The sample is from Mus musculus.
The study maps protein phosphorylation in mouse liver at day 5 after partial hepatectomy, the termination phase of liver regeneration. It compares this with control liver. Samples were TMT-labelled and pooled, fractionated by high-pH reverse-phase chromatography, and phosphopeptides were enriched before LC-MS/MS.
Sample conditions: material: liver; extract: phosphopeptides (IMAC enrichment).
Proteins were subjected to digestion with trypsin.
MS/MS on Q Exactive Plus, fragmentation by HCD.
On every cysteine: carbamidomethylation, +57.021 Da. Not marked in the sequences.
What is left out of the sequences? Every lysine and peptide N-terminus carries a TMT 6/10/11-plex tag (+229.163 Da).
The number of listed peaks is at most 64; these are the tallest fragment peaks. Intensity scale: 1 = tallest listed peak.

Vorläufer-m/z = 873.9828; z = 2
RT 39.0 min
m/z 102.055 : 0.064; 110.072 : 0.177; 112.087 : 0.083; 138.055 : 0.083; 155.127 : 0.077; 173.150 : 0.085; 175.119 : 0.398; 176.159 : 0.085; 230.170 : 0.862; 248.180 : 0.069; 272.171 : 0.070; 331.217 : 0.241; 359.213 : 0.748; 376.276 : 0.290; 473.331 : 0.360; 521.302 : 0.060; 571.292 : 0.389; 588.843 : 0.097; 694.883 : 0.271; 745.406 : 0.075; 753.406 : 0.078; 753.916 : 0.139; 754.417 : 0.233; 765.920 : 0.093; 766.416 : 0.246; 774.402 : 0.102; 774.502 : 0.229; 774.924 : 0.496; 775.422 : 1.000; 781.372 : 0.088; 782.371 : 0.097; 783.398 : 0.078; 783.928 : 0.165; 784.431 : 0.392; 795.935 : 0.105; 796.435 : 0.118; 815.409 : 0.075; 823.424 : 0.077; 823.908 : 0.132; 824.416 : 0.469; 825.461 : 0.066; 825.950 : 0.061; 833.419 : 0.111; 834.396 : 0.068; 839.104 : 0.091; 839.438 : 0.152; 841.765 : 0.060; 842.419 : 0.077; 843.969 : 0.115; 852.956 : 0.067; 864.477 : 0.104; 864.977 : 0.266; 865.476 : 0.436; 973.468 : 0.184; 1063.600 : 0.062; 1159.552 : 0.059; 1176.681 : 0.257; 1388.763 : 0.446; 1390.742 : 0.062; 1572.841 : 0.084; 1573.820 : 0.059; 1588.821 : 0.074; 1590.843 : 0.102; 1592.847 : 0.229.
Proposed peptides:
* EPDLSSDIKER, secure
PTMs: only the fixed ones; Calculated monoisotopic mass: 1745.9565 Da; Precursor error: -3.1 ppm; Matched intensity: 42%; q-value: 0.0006; Observed mass: 1745.951 Da; Stretches of unproven order: P2-D3, S5-D7, I8-E10
Peaks accounted for: imm(E) 102.055, imm(R-NH3) 112.087, y1 175.119, intact tag 230.170, a1 331.217, b1 359.213, b3 571.292, y8^2 588.843, y10^2 694.883, y4 774.502, precursor-H2O^2 864.977, precursor-NH3^2 865.476, b7 973.468, y7 1063.600, y8 1176.681, y10 1388.763, b10 1572.841